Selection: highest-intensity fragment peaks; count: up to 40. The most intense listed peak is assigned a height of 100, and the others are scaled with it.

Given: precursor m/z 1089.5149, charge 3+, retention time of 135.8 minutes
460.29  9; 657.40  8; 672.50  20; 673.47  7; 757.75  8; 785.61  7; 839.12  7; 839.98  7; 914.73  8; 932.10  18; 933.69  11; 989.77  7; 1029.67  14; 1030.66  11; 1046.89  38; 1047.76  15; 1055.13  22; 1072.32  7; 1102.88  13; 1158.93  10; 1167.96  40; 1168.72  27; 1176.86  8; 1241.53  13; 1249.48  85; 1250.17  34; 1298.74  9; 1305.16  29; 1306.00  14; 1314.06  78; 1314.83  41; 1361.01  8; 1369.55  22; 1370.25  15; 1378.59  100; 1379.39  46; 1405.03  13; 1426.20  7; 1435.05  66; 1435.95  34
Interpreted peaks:
ion	m/z
y4	460.29
y6 +PD	672.50
y7 +L	785.61
y8 +E	914.73
y9 +D	1029.67
y13++	757.75
y14++ +Y	839.12
y15++ +W	932.10
y17++ +ND	1046.89
y19++ +NQ	1167.96
y20++ +Y	1249.48
y21++ +E	1314.06
y22++ +E	1378.59
y23++ +L	1435.05
b8	933.69
y22-H2O++	1369.55
y6 isotope	673.47
y9 isotope	1030.66
Putative IDs: {"IGDILEEYNQNDWYELNKDELPDLAEK": "99%"}
Calculated monoisotopic mass: 3265.5303 Da; Error: -2.3 ppm; Share of listed intensity explained: 59%; Bonds covered: 14 of 26; From protein: Thioredoxin-like protein YdbP (ydbP, P96611); Residues: 39-65; Protein's organism: Bacillus subtilis; Termini: one end was not made by the enzyme; Stretches of unproven order: I1-I4, N9-Q10, N11-D12, E15-K18, P22-D23, L24-K27

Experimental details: Origin (species): Bacillus subtilis subsp. subtilis str. 168. Sample details: strain: 168 trp+; material: cells; extract: trypsin digest; method: LTQ Orbitrap Elite, CID. Digested with trypsin. The fragments were produced by CID. Fragments were measured at unit resolution, so match them within 0.5 m/z.